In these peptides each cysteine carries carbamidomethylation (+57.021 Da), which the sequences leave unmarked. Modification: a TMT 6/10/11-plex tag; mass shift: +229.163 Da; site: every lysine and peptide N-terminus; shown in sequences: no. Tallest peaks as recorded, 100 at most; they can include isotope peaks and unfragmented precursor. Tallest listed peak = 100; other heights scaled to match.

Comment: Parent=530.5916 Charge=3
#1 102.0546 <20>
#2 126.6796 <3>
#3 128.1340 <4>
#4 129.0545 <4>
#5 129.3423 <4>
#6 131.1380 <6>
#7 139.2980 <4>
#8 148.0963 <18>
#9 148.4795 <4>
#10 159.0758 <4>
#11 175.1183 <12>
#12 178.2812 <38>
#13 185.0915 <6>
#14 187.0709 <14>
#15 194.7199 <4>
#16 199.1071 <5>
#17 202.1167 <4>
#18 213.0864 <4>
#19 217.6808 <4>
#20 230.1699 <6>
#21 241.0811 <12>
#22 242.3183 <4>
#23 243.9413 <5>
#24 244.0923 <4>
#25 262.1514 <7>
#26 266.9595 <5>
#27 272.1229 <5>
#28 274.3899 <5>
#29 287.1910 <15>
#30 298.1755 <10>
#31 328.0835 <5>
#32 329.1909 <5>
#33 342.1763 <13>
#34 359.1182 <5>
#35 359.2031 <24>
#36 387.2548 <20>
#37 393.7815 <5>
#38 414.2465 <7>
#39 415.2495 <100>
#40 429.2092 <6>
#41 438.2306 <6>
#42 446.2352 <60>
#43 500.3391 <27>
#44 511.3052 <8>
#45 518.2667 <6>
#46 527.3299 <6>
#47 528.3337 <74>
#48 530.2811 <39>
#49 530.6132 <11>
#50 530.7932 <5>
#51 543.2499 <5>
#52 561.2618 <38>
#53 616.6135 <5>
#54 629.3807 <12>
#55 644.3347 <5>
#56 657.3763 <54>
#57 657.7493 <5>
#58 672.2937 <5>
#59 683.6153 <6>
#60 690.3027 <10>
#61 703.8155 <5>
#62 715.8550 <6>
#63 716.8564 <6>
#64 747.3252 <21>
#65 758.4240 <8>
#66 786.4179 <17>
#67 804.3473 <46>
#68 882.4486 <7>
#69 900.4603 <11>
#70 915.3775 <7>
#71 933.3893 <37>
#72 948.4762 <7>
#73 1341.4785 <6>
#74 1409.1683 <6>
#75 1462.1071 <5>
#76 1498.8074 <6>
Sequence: GQLEEGGEDSPSR (99%)
Chemical formula: C61[13C]4H105N18[15N]O27
Precursor mass error: -0.1 ppm
Share of listed intensity explained: 70%
Protein match: Serpin family D member 1 (SERPIND1, A0A8I3PPY1)
Residues: 75-87
Neutral mass: 1588.753 Da
Specificity: one end was not made by the enzyme
Peak identities: E immonium 102.0546, tag reporter 128.1340, tag reporter 131.1380, int. EG-CO 159.0758, y1 175.1183, int. SP 185.0915, int. EG 187.0709, whole tag 230.1699, int. EGG 244.0923, y2 262.1514, int. SPS 272.1229, b1 287.1910, y3-NH3 342.1763, int. GGED 359.1182, y3 359.2031, a2 387.2548, b2 415.2495, y4-NH3 429.2092, y4 446.2352, a3 500.3391, b3-NH3 511.3052, b3 528.3337, y5-H2O 543.2499, y5 561.2618, a4 629.3807, b4 657.3763, y6-H2O 672.2937, y6 690.3027, y7 747.3252, a5 758.4240, b5 786.4179, y8 804.3473, b7-H2O 882.4486, b7 900.4603, y9-H2O 915.3775, y9 933.3893

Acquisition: The study's record names Canis lupus familiaris and Angiostrongylus vasorum. Recorded for this sample: material: plasma (citrate); health: healthy; tmt channels: Angiostrongylus vasorum ESP-treated and PBS control, 5 dogs each; extract: post-polymer N-terminal peptides (TAILS). Proteolysis was carried out with trypsin. Instrument: Orbitrap Fusion Lumos, HCD.